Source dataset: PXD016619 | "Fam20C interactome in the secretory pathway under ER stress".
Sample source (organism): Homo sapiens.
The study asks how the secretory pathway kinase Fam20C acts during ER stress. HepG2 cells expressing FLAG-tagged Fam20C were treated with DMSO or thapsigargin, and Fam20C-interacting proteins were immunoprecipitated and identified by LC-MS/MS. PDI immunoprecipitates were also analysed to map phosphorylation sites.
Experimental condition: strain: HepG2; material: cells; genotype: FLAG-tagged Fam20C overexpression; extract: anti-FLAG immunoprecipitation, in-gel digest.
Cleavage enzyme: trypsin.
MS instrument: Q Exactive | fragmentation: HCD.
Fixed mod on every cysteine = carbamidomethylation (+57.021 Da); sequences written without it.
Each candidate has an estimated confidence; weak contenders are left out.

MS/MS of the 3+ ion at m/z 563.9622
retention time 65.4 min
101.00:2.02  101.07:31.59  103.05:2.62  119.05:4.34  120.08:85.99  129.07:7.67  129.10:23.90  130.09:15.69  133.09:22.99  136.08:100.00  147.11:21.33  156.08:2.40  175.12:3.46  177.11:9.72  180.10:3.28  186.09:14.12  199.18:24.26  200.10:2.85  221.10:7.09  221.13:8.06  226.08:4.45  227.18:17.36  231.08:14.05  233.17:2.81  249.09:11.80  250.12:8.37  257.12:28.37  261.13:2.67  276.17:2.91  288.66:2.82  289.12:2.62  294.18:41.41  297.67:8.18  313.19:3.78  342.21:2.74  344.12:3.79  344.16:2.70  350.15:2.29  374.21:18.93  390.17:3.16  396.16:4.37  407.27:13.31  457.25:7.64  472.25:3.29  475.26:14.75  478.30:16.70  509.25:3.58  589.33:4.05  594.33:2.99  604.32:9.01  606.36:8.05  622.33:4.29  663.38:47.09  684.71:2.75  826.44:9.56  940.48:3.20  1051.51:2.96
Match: LIM[+15.9949]TFQNYGQALFK
Estimated probability: 0.99
Other contenders: none
Mods: oxidation on M3; Chemical formula: C79H120N18O21S; Calculated monoisotopic mass: 1688.8596 Da; Error: +3.0 ppm; Bond coverage: 12 of 13; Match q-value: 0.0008; From protein: Extracellular serine/threonine protein kinase FAM20C (FAM20C, Q8IXL6); Protein positions: 272-285; Protein's organism: Homo sapiens; Observed mass: 1688.865 Da; Stretches of unproven order: none
Fragment ions:
101.07  immonium Q
120.08  immonium F
129.10  y1-H2O
130.09  y1-NH3
136.08  immonium Y
147.11  y1
186.09  int(GQ)
199.18  a2
200.10  int(QA)
221.10  int(M[+15.9949]T-CO)
227.18  b2
231.08  int(M[+15.9949]T-H2O)
249.09  int(M[+15.9949]T)
257.12  int(GQA)
261.13  int(IM[+15.9949])
276.17  y2-H2O
294.18  y2
313.19  int(QAL)
374.21  b3
396.16  int(M[+15.9949]TF)
407.27  y3
457.25  b4-H2O
475.26  b4
478.30  y4
509.25  int(IM[+15.9949]TF)
589.33  y5-NH3
594.33  a5
604.32  b5-H2O
606.36  y5
622.33  b5
663.38  y6
826.44  y7
940.48  y8
1051.51  y9-NH3